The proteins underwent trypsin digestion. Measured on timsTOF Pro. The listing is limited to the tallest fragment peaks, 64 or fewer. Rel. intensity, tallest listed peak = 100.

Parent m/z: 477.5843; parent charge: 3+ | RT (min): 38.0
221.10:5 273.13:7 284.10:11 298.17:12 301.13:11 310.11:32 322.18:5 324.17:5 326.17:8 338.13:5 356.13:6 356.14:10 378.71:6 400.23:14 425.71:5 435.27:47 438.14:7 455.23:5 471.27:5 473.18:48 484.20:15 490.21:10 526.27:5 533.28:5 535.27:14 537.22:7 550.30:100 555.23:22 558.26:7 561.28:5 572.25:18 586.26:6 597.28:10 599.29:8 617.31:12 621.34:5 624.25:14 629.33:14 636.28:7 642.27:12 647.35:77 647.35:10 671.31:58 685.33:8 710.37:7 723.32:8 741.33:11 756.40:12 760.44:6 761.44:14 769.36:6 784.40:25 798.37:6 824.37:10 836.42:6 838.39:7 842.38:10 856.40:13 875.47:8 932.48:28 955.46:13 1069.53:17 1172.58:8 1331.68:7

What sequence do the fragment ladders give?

For precursor m/z 477.5843 and charge 3+: neutral mass 1429.731 Da.

Reading the y ions from the C-terminus, with water plus a proton (19.018) as the start:
y2 322.18: +303.16 = possibly F + R
y3 435.27: +113.09 = L/I
y4 550.30: +115.03 = D
y5 647.35: +97.05 = P
y6 760.44: +113.09 = L/I
y7 875.47: +115.03 = D
y8 932.48: +57.01 = G
y9 1069.53: +137.05 = H
y11 1331.68: +262.15 = possibly V + Y
What remains between the final y ion and the whole peptide (MH+)? 99.06 = V

The b-ion series, read from the N-terminus, with a start of 1.007 (one proton):
b 671.31: +670.30 = a stretch that the mass alone does not identify
b 784.40: +113.09 = L/I

Combined: V<gap 262.15>HGDLPDL<gap 303.16>. These steps give only the mass of each gap. I and L are not distinguished.

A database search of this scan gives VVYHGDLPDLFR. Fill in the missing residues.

- VY: calculated 262.132, observed 262.15
- FR: calculated 303.170, observed 303.16
Peptide mass: 1429.735 Da (calculated).

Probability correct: 99%
Fragment assignments:
* 273.13 = internal YH-CO
* 301.13 = internal YH
* 310.11 = internal HGD
* 322.18 = y2
* 326.17 = internal DLP
* 435.27 = y3
* 473.18 = internal YHGD
* 526.27 = y9-H2O++
* 533.28 = y4-NH3
* 535.27 = y9++
* 550.30 = y4
* 647.35 = y5
* 671.31 = b6
* 756.40 = a7
* 760.44 = y6
* 784.40 = b7
* 875.47 = y7
* 932.48 = y8
* 1069.53 = y9
* 1331.68 = y11